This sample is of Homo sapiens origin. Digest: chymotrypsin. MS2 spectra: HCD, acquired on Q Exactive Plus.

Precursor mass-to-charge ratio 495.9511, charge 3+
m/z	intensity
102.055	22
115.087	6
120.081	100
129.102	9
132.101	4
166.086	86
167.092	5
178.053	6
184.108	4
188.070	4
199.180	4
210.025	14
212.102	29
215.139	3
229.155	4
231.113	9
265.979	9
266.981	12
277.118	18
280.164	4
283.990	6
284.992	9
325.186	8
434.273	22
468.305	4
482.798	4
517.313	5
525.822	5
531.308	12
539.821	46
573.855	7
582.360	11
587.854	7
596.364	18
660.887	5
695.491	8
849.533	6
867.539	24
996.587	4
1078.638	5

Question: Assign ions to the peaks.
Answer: immonium E (102.055), immonium F (120.081), y1 (166.086), y1 M+1 (167.092), PN-CO internal (184.108), PN internal (212.102), y2-H2O (277.118), PNL internal (325.186), b8 2+ (434.273), b9 2+ (482.798), b10-NH3 2+ (531.308), b10 2+ (539.821), b11-NH3 2+ (587.854), b11 2+ (596.364), b12 2+ (660.887), b6 (695.491), b8-H2O (849.533), b8 (867.539), b10 (1078.638)

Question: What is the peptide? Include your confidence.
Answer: LARKLIGDPNLEF
Chance of being right: 99%

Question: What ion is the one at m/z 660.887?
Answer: The peak at m/z 660.887 comes from b12 2+, that is, the first 12 residues (LARKLIGDPNLE), charge 2+.

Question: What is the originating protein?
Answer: GTP-binding nuclear protein Ran (RAN, P62826), residues 164 to 176.